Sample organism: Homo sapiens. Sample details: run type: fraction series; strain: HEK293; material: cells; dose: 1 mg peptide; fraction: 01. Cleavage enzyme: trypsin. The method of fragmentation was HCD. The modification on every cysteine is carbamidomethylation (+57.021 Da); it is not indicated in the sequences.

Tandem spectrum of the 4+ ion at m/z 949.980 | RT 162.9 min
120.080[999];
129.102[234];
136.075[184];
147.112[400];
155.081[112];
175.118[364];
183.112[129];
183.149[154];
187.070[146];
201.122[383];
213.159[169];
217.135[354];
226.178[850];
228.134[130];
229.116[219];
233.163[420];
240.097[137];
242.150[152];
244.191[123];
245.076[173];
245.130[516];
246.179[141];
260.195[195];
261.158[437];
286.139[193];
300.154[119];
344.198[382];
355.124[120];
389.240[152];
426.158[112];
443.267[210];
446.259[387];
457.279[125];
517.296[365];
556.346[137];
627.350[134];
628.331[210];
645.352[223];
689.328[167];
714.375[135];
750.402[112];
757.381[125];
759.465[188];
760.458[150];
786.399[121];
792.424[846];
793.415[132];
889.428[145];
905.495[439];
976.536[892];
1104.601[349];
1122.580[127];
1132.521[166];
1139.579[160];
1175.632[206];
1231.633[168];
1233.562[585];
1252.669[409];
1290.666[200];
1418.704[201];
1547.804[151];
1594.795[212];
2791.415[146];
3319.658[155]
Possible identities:
* MLVVLLQANRDPDAGIDEAQVEQDAQALFQAGELK isolated at M+1: 0.50
* MLVVLLQAN[Deamidated]RDPDAGIDEAQVEQDAQALFQAGELK: 0.15
* MLVVLLQANRDPDAGIDEAQ[Deamidated]VEQDAQALFQAGELK: 0.10
* MLVVLLQ[Deamidated]ANRDPDAGIDEAQVEQDAQALFQAGELK: 0.10
Protein: Annexin A5 (ANXA5, P08758) | Residues: 152-186 | Organism: Homo sapiens
Peak identities (top candidate): 120.08 = F immonium, 976.54 = y9, 792.42 = y7, 245.13 = b2, 905.50 = y8, 261.16 = int LF, 233.16 = int LF-28, 147.11 = y1, 446.26 = y4, 201.12 = int ID-28, 344.20 = b3, 517.30 = y5, 217.14 = a2, 1104.60 = y10, 129.10 = y1-18, 645.35 = y6, 229.12 = int ID, 443.27 = b4, 628.33 = y6-17, 1175.63 = y11, 1418.70 = y13, 1290.67 = y12, 260.20 = y2, 286.14 = int GID, 245.08 = int DE, 213.16 = int LV, 389.24 = y3, 242.15 = int LQ, 187.07 = int DA, 556.35 = b5, 627.35 = b11^2+, 228.13 = int QV, 300.15 = int GEL